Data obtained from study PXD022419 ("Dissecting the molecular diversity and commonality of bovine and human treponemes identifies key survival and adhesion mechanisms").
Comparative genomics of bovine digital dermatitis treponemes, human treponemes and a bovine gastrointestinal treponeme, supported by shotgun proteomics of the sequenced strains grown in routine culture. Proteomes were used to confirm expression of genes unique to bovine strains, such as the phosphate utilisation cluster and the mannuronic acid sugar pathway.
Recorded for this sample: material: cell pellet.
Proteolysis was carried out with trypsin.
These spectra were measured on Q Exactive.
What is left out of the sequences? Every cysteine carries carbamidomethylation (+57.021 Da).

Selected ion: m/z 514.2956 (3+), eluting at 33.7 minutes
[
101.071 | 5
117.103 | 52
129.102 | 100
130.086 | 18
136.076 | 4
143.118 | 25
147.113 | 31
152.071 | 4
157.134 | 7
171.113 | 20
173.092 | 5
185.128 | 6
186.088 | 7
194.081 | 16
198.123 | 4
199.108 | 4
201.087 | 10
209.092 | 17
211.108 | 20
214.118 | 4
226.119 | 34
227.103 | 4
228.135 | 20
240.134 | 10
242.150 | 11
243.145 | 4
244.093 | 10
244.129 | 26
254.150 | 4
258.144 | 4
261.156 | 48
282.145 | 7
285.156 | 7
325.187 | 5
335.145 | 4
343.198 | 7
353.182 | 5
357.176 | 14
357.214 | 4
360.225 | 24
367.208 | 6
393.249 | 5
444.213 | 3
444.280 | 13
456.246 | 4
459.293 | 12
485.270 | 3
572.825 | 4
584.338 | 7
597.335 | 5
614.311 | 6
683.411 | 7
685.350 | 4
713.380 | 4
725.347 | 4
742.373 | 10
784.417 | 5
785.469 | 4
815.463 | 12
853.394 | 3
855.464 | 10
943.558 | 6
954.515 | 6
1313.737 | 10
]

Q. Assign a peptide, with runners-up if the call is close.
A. VQGLAEKDQLVVNK
Match confidence: 99%

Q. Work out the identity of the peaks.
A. [(101.071, "immonium Q"), (129.102, "y1-H2O"), (130.086, "y1-NH3"), (147.113, "y1"), (211.108, "b2-NH3"), (228.135, "b2"), (242.150, "int(GLA)"), (243.145, "y2-H2O"), (244.129, "y2-NH3"), (261.156, "y2"), (285.156, "b3"), (343.198, "y3-NH3"), (357.176, "int(DQL)"), (360.225, "y3"), (456.246, "int(DQLV)"), (459.293, "y4"), (485.270, "int(KDQL)"), (683.411, "y6-NH3"), (815.463, "y7"), (943.558, "y8"), (1313.737, "y12")]

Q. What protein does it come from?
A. Adenylate/guanylate cyclase domain-containing protein (FUT82_07215, A0AAE6IT20, Treponema phagedenis), residues 179 to 192; number of other genes with the same peptide: 1.